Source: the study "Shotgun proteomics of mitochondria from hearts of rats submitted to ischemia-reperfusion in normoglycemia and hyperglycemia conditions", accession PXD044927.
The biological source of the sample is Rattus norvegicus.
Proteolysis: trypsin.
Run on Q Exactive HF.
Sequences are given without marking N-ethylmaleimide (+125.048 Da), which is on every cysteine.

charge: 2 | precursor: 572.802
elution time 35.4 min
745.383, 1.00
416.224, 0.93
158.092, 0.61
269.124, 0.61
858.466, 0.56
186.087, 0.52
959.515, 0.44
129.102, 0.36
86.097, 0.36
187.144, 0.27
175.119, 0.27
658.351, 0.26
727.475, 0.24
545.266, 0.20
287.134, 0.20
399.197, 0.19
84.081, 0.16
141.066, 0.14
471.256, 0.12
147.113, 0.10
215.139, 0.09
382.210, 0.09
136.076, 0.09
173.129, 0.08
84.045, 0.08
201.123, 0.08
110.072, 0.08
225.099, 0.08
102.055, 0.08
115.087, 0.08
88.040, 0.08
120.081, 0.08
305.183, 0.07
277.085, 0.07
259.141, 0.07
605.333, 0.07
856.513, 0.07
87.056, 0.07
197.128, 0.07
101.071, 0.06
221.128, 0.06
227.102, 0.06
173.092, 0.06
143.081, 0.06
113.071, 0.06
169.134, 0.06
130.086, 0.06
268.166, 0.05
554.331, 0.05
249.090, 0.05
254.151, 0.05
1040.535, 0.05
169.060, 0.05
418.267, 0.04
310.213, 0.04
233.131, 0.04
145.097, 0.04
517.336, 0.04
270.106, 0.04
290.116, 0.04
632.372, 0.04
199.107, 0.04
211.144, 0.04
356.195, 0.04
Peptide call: NATLSLEPGSR
Confidence in the match: confident, 99%
Elemental formula: C47H81N15O18
Matched intensity: 74%
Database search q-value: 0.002
Protein match: Acyl-coenzyme A thioesterase 2, mitochondrial (Acot2, O55171)
Protein's organism: Rattus norvegicus
Measured neutral mass: 1143.589 Da
Cleavage: one end was not made by the enzyme
Annotated peaks:
745.383: y7
416.224: y4
158.092: a2
269.124: b3-H2O
858.466: y8
186.087: b2
959.515: y9
86.097: immonium L/I
187.144: int TL-CO
175.119: y1
658.351: y6
545.266: y5
287.134: b3
399.197: y4-NH3
471.256: y9-H2O++
215.139: int TL
382.210: b4-H2O
173.129: int LS-CO
84.045: immonium E-H2O
201.123: int LS
102.055: immonium E
259.141: a3
87.056: a1
197.128: int TL-H2O
227.102: int EP
173.092: int AT
169.060: b2-NH3
145.097: int AT-CO
270.106: b3-NH3
199.107: int EP-CO